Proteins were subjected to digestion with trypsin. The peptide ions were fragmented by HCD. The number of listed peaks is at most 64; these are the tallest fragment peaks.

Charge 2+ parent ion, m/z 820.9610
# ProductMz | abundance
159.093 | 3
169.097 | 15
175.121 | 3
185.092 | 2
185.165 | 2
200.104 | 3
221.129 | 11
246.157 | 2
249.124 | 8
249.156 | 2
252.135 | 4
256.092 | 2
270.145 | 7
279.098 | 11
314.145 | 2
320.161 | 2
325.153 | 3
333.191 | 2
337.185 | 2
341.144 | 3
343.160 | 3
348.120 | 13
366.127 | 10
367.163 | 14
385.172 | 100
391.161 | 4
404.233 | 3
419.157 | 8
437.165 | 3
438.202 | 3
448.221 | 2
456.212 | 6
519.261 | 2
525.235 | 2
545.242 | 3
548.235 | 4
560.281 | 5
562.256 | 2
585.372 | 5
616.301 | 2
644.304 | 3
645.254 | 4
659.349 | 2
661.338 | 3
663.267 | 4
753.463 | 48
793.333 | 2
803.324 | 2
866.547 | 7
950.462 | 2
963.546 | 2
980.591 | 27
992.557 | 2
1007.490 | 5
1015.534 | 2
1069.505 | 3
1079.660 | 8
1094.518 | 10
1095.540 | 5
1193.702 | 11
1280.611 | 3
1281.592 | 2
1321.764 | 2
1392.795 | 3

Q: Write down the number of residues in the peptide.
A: 15 residues.

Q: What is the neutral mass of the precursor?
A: That works out to 1639.907 Da: (m/z − 1.00728) × 2.

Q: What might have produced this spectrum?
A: TFAQNVNIPAPLLSR (confidence 99%)

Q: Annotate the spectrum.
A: 753.463 = y7; 980.591 = y9; 1193.702 = y11; 221.129 = a2; 1079.660 = y10; 249.124 = b2; 866.547 = y8; 585.372 = y5; 545.242 = b5-17; 175.121 = y1; 661.338 = b6; 644.304 = b6-17; 1392.795 = y13; 320.161 = b3; 562.256 = b5; 448.221 = b4; 1321.764 = y12; 314.145 = internal-AQN